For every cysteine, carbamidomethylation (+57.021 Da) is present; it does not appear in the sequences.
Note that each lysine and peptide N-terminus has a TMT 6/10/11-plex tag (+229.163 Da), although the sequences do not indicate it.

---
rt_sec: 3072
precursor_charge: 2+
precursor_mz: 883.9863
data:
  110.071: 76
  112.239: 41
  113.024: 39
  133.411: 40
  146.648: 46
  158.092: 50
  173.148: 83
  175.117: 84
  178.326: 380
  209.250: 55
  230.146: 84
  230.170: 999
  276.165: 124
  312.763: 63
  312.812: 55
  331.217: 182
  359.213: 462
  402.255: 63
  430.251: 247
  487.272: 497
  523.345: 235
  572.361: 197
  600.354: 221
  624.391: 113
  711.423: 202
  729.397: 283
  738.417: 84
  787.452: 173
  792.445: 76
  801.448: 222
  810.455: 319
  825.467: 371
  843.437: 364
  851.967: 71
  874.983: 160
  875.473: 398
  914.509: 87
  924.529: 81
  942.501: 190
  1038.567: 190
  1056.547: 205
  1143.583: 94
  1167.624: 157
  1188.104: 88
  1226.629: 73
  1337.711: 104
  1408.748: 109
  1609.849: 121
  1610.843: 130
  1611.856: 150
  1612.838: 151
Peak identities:
mz,ion
523.35,y2 +KF
624.39,y3 +T
711.42,y4 +S
825.47,y5 +N
924.53,y6 +V
1038.57,y7 +N
1167.62,y8 +E
1337.71,y10 +GI
1408.75,y11 +A
359.21,b1 +E
430.25,b2 +A
487.27,b3 +G
600.35,b4 +I
729.40,b5 +E
843.44,b6 +N
942.50,b7 +V
1056.55,b8 +N
1143.58,b9 +S
801.45,b11^2 +TK
1226.63,b10-H2O
792.45,b11-H2O^2
331.22,a1
402.26,a2
572.36,a4
914.51,a7
874.98,prec-H2O^2
875.47,prec-NH3^2
230.17,whole tag
First choice: EAGIENVNSTKF
Probability: 99%
Molecular formula: C72[13C]8H129N17[15N]2O25; Protein match: ATP-binding cassette sub-family C member 2 (ABCC2, Q92887); Location: 1534-1545

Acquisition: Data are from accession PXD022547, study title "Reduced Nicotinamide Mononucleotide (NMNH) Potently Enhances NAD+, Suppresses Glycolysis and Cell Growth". Sample from Homo sapiens. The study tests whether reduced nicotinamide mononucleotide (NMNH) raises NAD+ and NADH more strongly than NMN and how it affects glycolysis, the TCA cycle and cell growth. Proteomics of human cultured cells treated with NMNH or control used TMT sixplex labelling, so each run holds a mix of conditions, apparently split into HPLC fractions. Experimental condition: material: cultured cells. Protein cleavage by trypsin. Acquisition: HCD on Orbitrap Fusion Lumos.